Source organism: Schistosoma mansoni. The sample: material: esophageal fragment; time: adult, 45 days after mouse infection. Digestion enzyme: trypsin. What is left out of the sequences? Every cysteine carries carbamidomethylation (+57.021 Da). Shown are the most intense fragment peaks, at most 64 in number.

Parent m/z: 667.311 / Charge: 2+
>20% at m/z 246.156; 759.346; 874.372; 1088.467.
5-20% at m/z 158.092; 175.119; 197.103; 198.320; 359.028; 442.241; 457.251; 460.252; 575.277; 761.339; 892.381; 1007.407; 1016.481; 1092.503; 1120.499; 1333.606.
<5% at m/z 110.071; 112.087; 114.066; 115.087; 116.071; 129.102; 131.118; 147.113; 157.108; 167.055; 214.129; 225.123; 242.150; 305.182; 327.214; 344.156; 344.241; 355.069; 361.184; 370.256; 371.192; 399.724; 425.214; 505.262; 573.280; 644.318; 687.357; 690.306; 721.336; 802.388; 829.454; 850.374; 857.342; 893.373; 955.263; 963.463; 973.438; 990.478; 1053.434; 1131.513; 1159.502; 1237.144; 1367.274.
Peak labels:
175.119 y(1) +R
246.156 y(2) +A
361.184 y(3) +D
460.252 y(4) +V
575.277 y(5) +D
690.306 y(6) +D
761.339 y(7) +A
892.381 y(8) +M
1007.407 y(9) +D
1120.499 y(10) +L
214.129 b(2) +GR
327.214 b(3) +L
442.241 b(4) +D
573.280 b(5) +M
644.318 b(6) +A
759.346 b(7) +D
874.372 b(8) +D
973.438 b(9) +V
1088.467 b(10) +D
1159.502 b(11) +A
157.108 y(1)-H2O
158.092 y(1)-NH3
344.156 y(3)-NH3
197.103 b(2)-NH3
425.214 b(4)-NH3
857.342 b(8)-NH3
1131.513 a(11)
112.087 immonium R-NH3
ID: GRLDMADDVDAR
Reliability: very strong
Modifications: none | Chemical formula: C52H88N18O21S | Calculated monoisotopic mass: 1332.6092 Da | Backbone bonds with an ion: 10 of 11 | Residues the ladder does not order: G1-R2